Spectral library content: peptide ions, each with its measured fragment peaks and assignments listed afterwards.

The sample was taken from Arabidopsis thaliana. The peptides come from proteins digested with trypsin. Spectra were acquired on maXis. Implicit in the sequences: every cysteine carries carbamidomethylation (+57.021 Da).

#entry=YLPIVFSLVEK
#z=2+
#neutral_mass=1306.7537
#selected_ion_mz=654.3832
                 #                m/z Relative intensity                ion
===========================================================================
                 1             211.15                  6
                 2             215.14                  5
                 3             229.15                  4
                 4             231.11                  3
                 5             249.16                 34                 a2
                 6             280.16                  5
                 7             296.20                  4
                 8             310.21                  8           int. PIV
                 9             330.18                  4
                10             334.18                  5           int. VFS
                11             341.01                  3
                12             343.16                  5
                13             356.18                  7
                14             375.22                  9                 y3
                15             385.21                  4
                16             391.18                  3
                17             393.25                  6
                18             395.17                  6
                19             402.25                  5
                20             413.18                  4
                21             419.26                  5
                22             429.24                  7
                23             429.29                  3
                24             442.24                  4
                25             443.21                  3
                26             445.25                  4
                27             447.26                  7
                28             448.27                 10
                29             457.28                  5          int. PIVF
                30             488.30                  5                 y4
                31             492.32                  8
                32             516.27                  4
                33             516.31                 12               y9++
                34             517.25                  4
                35             518.34                  8
                36             526.29                  4
                37             528.30                  4
                38             544.31                 14         int. PIVFS
                39             573.34                  5
                40             575.34                 24                 y5
                41             576.30                  5
                42             593.34                  4
                43             595.32                  5
                44             607.33                  5
                45             609.33                  3
                46             629.40                  6
                47             639.39                 15
                48             652.38                  4
                49             657.40                  4        int. PIVFSL
                50             672.40                  4
                51             674.41                  3
                52             722.41                 50                 y6
                53             731.37                  3
                54             757.47                  6
                55             785.49                 13
                56             821.48                100                 y7
                57             834.44                  5
                58             885.51                  8
                59             895.46                  3
                60             898.57                  4
                61             934.55                 18                 y8
                62             995.57                  4
                63            1031.61                 42                 y9
                64            1037.51                  4
Match confidence: 0.99

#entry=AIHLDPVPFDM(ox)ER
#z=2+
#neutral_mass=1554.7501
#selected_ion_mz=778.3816
                 #                m/z Relative intensity                ion
===========================================================================
                 1             221.13                 21
                 2             226.08                  9
                 3             242.15                  8
                 4             244.09                  8
                 5             249.12                  6
                 6             251.15                  7            int. IH
                 7             304.17                 12             b3-H2O
                 8             322.19                 63                 b3
                 9             341.22                  6
                10             348.16                 13
                11             359.15                  6
                12             364.15                 27
                13             366.18                 28           int. HLD
                14             375.23                  6
                15             387.19                  6           y3-CH4SO
                16             407.28                  7                 a4
                17             419.19                  6
                18             435.27                 27                 b4
                19             438.27                  9
                20             451.19                 12                 y3
                21             518.27                  8
                22             550.30                 80                 b5
                23             560.33                  8
                24             596.30                  6
                25             647.35                  7                 b6
                26             650.87                  8
                27             655.31                  7
                28             659.87                 29
                29             670.35                  7
                30             686.32                 20              y11++
                31             723.40                  8
                32             746.35                 16           y6-CH4SO
                33             746.38                 22  precursor-CH4SO++
                34             746.42                 14                 b7
                35             768.38                 10
                36             768.39                  7
                37             775.37                  6
                38             775.45                 14
                39             776.40                 28
                40             780.41                 38
                41             794.44                 19
                42             810.35                 21                 y6
                43             815.47                 10
                44             847.43                 10
                45             907.52                 11
                46             924.47                  6
                47             942.47                 46           y8-CH4SO
                48             944.52                 12
                49             978.57                 23
                50            1006.47                100                 y8
                51            1015.55                  6
                52            1049.60                  9
                53            1057.50                 20           y9-CH4SO
                54            1120.64                 17
                55            1121.49                 59                 y9
                56            1144.60                  8
                57            1170.58                  9          y10-CH4SO
                58            1190.59                  7
                59            1234.58                 35                y10
                60            1269.59                 10
                61            1314.70                  9
                62            1318.73                 20
                63            1356.62                 13
                64            1469.70                  7
Match confidence: 0.99